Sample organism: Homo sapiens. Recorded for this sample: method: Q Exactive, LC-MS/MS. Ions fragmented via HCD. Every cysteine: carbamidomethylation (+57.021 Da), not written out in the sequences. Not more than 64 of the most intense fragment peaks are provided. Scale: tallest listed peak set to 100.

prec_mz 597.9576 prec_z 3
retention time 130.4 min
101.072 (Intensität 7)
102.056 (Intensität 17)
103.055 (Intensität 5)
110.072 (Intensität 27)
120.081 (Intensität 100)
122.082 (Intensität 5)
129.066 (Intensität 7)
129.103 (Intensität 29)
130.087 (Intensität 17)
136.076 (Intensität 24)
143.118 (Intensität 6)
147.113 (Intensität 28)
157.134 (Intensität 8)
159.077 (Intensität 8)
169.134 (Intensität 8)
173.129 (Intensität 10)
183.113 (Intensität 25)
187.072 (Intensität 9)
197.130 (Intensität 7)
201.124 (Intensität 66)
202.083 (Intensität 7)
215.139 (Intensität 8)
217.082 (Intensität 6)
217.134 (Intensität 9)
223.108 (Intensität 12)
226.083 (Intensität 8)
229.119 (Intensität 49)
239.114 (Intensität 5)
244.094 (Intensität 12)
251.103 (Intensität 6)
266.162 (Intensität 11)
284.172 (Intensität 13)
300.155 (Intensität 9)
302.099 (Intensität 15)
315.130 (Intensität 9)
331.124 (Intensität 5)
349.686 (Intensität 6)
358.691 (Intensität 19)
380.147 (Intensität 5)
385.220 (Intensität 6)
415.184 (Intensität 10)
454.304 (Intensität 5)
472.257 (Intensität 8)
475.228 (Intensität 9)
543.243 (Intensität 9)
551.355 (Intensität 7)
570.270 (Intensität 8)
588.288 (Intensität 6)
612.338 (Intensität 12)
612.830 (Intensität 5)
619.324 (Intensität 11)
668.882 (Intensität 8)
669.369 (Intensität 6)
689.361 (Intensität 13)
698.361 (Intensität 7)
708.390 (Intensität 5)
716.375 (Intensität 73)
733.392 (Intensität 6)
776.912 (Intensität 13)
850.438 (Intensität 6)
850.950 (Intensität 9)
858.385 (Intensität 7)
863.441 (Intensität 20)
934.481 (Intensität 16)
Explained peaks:
147.113 → y1
284.172 → y2
385.220 → y3
472.257 → y4
619.324 → y5
716.375 → y6
358.691 → y6^2
863.441 → y7
934.481 → y8
229.119 → b2
300.155 → b3
415.184 → b4
858.385 → b8
129.103 → y1-18
130.087 → y1-17
266.162 → y2-18
698.361 → y6-18
349.686 → y6-18^2
201.124 → a2
159.077 → internal-DA-28
187.072 → internal-DA
202.083 → internal-SN
226.083 → internal-NE-18
239.114 → internal-TH
244.094 → internal-NE
302.099 → internal-DAD
315.130 → internal-NEA
331.124 → internal-SNE
570.270 → internal-PFSTH
102.056 → imm E
110.072 → imm H
120.081 → imm F
Peptide matches:
1) LDADLSNEAFPFSTHK (confident)
Elemental formula: C80H118N20O27; Theoretical neutral mass: 1790.8475 Da; Explained intensity: 70%; Bond coverage: 11 of 15; Protein match: Sarcosine dehydrogenase, mitochondrial (SARDH, Q9UL12); Residues: 698-713; Taxon: Homo sapiens